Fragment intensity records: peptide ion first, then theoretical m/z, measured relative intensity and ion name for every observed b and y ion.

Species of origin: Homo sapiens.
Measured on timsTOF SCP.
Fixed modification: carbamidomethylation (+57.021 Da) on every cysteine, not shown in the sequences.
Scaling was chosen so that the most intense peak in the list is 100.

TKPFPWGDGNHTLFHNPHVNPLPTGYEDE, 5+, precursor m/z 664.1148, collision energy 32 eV
230.150 50 b2
263.087 74 y2
327.203 100 b3
392.130 77 y3
474.271 63 b4
669.815 80 b12++
810.315 39 y7
925.442 74 b16++

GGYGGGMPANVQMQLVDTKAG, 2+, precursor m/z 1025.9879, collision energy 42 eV
275.171 49 y3
376.219 36 y4
449.178 37 b6
491.246 82 y5
580.218 100 b7
590.314 35 y6
677.271 15 b8
703.398 42 y7
748.308 23 b9
831.457 48 y8
862.351 30 b10
961.420 26 b11
1090.556 30 y10
1189.625 18 y11
1303.667 66 y12

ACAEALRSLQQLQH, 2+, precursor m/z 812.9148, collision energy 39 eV
284.135 61 y2
397.219 100 y3
503.192 64 b5
525.278 49 y4
616.276 66 b6
772.377 71 b7
859.409 25 b8
972.493 36 b9
1100.552 83 b10

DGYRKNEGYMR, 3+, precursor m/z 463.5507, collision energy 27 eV
306.159 27 y2
328.147 17 y5++
367.683 100 b6++
432.204 26 b7++
469.223 51 y3
492.220 41 b4
526.244 58 y4
527.267 44 y8++
542.246 23 b9++
608.798 36 y9++
620.315 46 b5
637.309 42 y10++
655.287 61 y5
734.358 13 b6
769.330 27 y6
897.425 22 y7

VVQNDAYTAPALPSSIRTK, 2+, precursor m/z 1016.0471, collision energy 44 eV
327.203 100 b3
556.273 58 b5
604.378 61 y5
627.310 51 b6
691.410 78 y6
788.462 65 y7
790.373 35 b7
891.421 97 b8
1069.636 36 y10
1241.721 69 y12

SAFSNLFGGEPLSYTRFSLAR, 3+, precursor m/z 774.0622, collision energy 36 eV
306.145 30 b3
393.177 36 b4
425.748 48 y7++
446.272 23 y4
507.220 51 b5
507.280 51 y8++
550.796 26 y9++
593.341 30 y5
607.338 55 y10++
620.304 92 b6
655.864 74 y11++
720.386 36 y12++
748.896 64 y13++
767.372 22 b7
777.407 100 y14++
824.394 11 b8
850.941 83 y15++
907.483 47 y16++
964.505 27 y17++
1008.021 31 y18++
1010.458 19 b10
1081.555 31 y19++

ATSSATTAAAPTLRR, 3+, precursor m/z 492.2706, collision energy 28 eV
321.706 44 y5++
347.156 13 b4
392.743 43 y7++
418.193 21 b5
428.262 6 y8++
478.785 71 y9++
519.241 27 b6
529.309 73 y10++
545.352 30 y4
564.828 100 y11++
608.344 94 y12++
642.405 42 y5
651.860 82 y13++
702.384 29 y14++
713.442 6 y6
784.479 28 y7
855.516 19 y8

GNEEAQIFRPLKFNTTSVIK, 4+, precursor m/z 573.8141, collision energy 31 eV
260.197 52 y2
301.114 72 b3
359.265 57 y3
446.297 36 y4
624.372 100 y11++
629.253 48 b6
648.393 36 y6
762.436 69 y7
775.956 77 y13++
832.498 89 y14++
896.528 85 y15++
909.504 34 y8
932.046 56 y16++

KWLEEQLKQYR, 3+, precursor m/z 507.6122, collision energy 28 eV
315.182 55 b2
338.182 58 y2
418.243 100 y6++
428.266 48 b3
466.241 52 y3
482.764 57 y7++
547.285 70 y8++
557.308 45 b4
594.336 80 y4
603.828 54 y9++
686.351 68 b5
696.867 23 y10++
707.420 11 y5
814.409 36 b6
835.478 20 y6
927.493 38 b7
964.521 47 y7

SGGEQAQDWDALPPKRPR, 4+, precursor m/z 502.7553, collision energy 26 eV
331.125 74 b4
375.740 58 y6++
432.282 39 y7++
459.183 64 b5
467.801 62 y8++
525.314 100 y9++
530.221 46 b6
618.354 65 y10++
653.421 8 y5
675.867 92 y11++
739.897 58 y12++
750.473 42 y6
773.306 52 b8
775.415 38 y13++

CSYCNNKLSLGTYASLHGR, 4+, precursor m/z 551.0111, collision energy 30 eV
232.140 100 y2
241.645 39 y4++
248.070 23 b2
320.680 50 y6++
369.199 48 y3
402.212 43 y7++
411.133 18 b3
452.735 62 y8++
464.176 19 b7++
481.246 96 y9++
482.283 23 y4
537.788 68 y10++
569.315 50 y5
571.164 6 b4
581.304 37 y11++
637.846 69 y12++
640.353 15 y6
649.287 44 b11++
685.207 33 b5
799.250 43 b6
803.416 65 y7
895.952 34 y16++
904.464 21 y8
961.485 12 y9
1127.461 27 b9

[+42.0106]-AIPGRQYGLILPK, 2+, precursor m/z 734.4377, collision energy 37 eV
244.166 76 y2
357.250 100 y3
470.334 42 y4
537.314 64 b5
640.439 71 y6
665.373 40 b6
828.436 78 b7
885.458 38 b8
998.542 96 b9
1111.626 29 b10
1224.710 76 b11

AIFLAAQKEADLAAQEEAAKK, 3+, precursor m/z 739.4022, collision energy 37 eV
275.208 35 y2
332.197 100 b3
346.245 28 y3
402.217 36 y7++
417.282 60 y4
437.735 72 y8++
445.281 78 b4
473.254 20 y9++
486.779 56 b9++
516.318 31 b5
529.796 21 y10++
546.325 47 y5
579.811 91 b11++
587.309 42 y11++
587.355 28 b6
636.353 54 b12++
671.872 32 b13++
675.367 83 y6
715.414 27 b7
751.396 47 y14++
771.420 14 b15++
803.426 63 y7
815.426 14 y15++
843.509 17 b8
850.944 53 y16++
874.463 98 y8
886.463 53 y17++
900.462 43 b17++
943.005 35 y18++
945.500 89 y9
1016.539 44 y19++
1043.588 35 b10
1058.584 11 y10
1158.615 11 b11
1173.611 11 y11
1244.648 31 y12
1271.699 39 b12
1373.691 14 y13

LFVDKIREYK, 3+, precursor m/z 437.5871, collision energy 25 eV
310.176 25 y2
418.753 40 y6++
439.219 34 y3
476.267 100 y7++
525.801 39 y8++
595.320 25 y4
599.335 32 y9++
708.404 26 y5
836.499 10 y6
872.535 26 b7
951.526 31 y7
1050.594 24 y8